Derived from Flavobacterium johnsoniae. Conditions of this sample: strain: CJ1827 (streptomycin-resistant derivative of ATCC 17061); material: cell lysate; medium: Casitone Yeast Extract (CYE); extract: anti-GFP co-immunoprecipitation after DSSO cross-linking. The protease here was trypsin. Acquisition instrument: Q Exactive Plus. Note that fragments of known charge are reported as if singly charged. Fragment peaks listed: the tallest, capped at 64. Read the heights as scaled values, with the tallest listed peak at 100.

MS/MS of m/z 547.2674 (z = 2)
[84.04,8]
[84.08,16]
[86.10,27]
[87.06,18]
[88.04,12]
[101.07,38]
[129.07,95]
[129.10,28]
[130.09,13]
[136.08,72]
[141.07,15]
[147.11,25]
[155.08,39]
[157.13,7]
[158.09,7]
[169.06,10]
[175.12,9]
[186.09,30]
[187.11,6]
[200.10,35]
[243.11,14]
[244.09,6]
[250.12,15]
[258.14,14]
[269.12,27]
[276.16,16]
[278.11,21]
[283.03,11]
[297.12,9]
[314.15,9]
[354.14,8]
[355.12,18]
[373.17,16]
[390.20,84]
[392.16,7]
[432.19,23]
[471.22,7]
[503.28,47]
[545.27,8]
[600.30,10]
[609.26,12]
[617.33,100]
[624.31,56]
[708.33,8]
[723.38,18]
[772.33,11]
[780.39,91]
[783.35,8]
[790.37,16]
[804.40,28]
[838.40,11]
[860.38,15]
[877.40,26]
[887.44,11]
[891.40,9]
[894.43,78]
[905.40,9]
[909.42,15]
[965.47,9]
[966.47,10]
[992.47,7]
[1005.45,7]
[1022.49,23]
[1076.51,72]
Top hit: AGANYNINEK 0.99
PTMs: none; Chemical formula: C46H72N14O17; Monoisotopic mass: 1092.5200 Da; Intensity explained: 67%; Bonds covered: 9 of 9; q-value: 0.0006; Observed mass: 1092.520 Da
Fragment ions: 84.04 (E-18 immonium) | 84.08 (K-17 immonium) | 86.10 (L/I immonium) | 87.06 (N immonium) | 101.07 (a2) | 129.07 (b2) | 129.10 (y1-18) | 130.09 (y1-17) | 136.08 (Y immonium) | 147.11 (y1) | 158.09 (internal AN-28) | 186.09 (internal AN) | 200.10 (b3) | 243.11 (internal GAN) | 244.09 (internal NE) | 250.12 (internal NY-28) | 258.14 (y2-18) | 276.16 (y2) | 278.11 (internal NY) | 297.12 (b4-17) | 314.15 (b4) | 373.17 (y3-17) | 390.20 (y3) | 392.16 (internal NYN) | 471.22 (internal NINE) | 503.28 (y4) | 600.30 (y5-17) | 617.33 (y5) | 780.39 (y6) | 877.40 (y7-17) | 894.43 (y7) | 965.47 (y8) | 966.47 (y8 iso1) | 1022.49 (y9)